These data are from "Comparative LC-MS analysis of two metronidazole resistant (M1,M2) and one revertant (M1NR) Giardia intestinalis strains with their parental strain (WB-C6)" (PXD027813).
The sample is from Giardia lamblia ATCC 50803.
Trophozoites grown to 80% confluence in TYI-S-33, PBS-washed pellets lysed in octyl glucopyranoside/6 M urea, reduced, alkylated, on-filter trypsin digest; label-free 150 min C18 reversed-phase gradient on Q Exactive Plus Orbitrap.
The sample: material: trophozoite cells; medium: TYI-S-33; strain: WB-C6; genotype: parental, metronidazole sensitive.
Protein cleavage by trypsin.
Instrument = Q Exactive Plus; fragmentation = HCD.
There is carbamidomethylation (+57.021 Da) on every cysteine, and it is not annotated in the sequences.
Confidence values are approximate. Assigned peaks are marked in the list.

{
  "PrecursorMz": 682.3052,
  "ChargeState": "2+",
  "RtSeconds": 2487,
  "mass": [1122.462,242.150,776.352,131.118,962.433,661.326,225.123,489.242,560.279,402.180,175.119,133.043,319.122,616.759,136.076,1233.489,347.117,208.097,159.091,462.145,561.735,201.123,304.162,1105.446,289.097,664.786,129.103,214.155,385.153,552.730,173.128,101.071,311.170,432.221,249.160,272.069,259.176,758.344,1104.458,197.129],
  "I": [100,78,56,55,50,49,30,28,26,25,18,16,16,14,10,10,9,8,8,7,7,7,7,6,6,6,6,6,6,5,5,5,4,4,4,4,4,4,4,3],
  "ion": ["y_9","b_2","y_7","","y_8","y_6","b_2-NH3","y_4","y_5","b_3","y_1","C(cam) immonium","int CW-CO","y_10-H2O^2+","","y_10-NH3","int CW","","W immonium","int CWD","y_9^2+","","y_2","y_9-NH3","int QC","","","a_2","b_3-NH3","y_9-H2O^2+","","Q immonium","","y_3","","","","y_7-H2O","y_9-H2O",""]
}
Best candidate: LQCWDTAGQER, probability 99%
Modifications: only the fixed ones
Monoisotopic mass: 1362.5986 Da
Mass error: -2.1 ppm
Explained intensity: 84%
Cleavages seen: 9 of 10
Source protein: Rab11 (GL50803_001695, E2RU48)
Residues: 63-73